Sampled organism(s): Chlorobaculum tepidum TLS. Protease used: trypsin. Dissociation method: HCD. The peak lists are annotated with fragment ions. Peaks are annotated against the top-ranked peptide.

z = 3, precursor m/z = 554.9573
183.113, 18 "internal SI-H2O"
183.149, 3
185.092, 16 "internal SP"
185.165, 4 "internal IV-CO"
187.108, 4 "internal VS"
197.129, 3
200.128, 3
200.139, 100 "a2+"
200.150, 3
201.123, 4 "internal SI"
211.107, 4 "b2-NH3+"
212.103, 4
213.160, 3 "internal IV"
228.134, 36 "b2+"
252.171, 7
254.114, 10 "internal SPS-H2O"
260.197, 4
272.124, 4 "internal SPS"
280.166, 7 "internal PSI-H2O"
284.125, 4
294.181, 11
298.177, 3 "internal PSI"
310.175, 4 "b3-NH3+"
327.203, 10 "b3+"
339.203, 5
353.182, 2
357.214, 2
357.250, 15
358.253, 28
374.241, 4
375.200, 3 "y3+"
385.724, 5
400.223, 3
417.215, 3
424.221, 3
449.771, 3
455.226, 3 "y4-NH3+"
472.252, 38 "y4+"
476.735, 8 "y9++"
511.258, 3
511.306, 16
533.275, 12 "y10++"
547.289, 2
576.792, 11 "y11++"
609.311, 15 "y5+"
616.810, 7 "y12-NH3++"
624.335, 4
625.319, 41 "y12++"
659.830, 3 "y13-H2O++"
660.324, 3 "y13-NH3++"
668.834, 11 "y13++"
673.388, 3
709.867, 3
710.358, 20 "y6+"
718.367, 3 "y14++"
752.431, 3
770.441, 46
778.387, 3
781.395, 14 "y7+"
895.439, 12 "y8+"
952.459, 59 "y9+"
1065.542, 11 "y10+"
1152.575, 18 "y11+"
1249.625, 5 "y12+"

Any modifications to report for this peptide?
Modifications to report: none.

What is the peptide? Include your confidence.
NIVSPSIGNATHPAER
Conf.: very strong, 99%

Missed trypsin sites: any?
No, none.

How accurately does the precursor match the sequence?
The calculated m/z comes out at 554.9568, for an error of +0.9 ppm.